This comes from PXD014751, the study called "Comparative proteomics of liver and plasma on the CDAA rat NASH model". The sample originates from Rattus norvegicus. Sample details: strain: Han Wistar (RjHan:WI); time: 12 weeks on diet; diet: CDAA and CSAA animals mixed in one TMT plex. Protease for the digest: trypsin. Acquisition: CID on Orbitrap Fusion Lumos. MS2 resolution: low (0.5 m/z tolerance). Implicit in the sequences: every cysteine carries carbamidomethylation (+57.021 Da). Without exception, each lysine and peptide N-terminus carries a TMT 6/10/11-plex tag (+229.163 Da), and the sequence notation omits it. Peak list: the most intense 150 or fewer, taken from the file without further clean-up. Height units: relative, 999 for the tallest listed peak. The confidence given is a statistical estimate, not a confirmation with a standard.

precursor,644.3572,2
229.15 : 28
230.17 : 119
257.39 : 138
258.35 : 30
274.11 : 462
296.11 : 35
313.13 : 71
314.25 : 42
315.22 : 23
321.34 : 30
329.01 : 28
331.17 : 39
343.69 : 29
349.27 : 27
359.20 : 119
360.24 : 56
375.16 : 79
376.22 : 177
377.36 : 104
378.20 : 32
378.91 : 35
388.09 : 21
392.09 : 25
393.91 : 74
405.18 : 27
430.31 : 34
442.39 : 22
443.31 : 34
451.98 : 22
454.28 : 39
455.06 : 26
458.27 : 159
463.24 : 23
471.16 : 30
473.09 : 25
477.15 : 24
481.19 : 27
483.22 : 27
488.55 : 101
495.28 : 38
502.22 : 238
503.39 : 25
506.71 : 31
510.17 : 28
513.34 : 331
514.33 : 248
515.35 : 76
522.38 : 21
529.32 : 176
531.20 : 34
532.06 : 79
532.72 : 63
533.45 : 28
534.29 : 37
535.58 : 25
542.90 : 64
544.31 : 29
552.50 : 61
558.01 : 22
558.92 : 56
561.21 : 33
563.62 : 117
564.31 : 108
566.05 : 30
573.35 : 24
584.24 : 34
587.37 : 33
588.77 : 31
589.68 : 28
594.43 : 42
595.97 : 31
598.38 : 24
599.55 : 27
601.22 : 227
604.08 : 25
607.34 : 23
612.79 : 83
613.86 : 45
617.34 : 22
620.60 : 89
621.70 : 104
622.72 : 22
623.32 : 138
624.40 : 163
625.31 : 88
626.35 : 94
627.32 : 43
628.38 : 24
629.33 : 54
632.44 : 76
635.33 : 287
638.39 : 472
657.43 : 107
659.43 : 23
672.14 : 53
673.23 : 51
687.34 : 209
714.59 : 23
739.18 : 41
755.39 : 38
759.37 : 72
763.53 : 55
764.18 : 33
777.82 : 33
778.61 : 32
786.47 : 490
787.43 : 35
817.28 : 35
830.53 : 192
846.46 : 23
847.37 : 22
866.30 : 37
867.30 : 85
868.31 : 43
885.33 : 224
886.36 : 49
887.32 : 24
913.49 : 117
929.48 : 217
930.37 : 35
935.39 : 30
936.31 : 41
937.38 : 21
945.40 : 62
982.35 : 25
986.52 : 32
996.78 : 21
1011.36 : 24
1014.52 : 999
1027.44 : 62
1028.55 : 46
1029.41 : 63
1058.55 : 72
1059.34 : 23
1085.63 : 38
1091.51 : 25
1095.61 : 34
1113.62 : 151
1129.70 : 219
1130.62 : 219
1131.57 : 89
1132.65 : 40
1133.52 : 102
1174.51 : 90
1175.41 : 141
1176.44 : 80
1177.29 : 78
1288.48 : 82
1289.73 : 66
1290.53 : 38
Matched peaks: y2 +VR (274.11), y4 +VE (502.22), y6 +QE (759.37), y7 +A (830.53), y8 +V (929.48), b1 +E (359.20), b2 +V (458.27), b3 +A (529.32), b4 +Q (657.43), b5 +E (786.47), b6 +V (885.33), b7 +E (1014.52), b8 +V (1113.62), b8-18 (1095.61), a1 (331.17), a2 (430.31), parent-18^2 (635.33), y4+i (503.39), b5+i (787.43), b6+i (886.36), y8+i (930.37)
Candidate: EVAQEVEVR
Confidence in the match: 0.99
PTMs: only the fixed ones | Molecular formula: C52[13C]4H95N14[15N]O19 | Bond coverage: 8 of 8 | Precursor neutral mass: 1286.700 Da | Order taken from the database: none